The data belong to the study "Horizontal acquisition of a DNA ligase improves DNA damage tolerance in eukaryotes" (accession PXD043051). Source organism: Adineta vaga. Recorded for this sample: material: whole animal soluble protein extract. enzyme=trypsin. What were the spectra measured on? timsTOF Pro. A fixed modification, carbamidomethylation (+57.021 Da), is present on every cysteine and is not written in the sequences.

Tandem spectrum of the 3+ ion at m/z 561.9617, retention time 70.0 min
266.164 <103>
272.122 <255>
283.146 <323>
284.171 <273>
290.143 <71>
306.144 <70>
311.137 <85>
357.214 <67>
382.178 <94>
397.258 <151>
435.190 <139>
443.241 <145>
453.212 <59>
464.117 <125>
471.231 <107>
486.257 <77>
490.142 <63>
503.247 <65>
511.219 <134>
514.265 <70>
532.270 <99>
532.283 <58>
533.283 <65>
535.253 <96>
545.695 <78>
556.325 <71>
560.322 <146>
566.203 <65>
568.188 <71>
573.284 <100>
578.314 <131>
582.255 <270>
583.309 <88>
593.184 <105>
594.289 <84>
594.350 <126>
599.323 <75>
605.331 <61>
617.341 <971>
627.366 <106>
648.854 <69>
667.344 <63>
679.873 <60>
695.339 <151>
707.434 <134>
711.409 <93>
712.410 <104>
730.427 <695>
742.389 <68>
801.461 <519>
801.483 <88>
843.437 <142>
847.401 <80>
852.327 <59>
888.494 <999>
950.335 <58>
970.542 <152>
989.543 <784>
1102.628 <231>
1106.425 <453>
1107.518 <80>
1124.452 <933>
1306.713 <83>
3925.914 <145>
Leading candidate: FYAAEITSAIGYLHK
Assignment confidence: almost certain, 99%
Modifications: none
Chemical formula: C80H118N18O22
Calculated mass: 1682.8668 Da
Bonds covered: 12 of 14
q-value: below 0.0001
Measured neutral mass: 1682.863 Da
Stretches of unproven order: F1-Y2, H14-K15
Interpreted peaks: int AAE (272.12) | a2 (283.15) | y2 (284.17) | int YAA (306.14) | b2 (311.14) | b3 (382.18) | y3 (397.26) | int YAAE (435.19) | b4 (453.21) | y4 (560.32) | b5 (582.26) | y5 (617.34) | a6 (667.34) | b6 (695.34) | y6 (730.43) | y7 (801.46) | y8 (888.49) | y9 (989.54) | y10 (1102.63)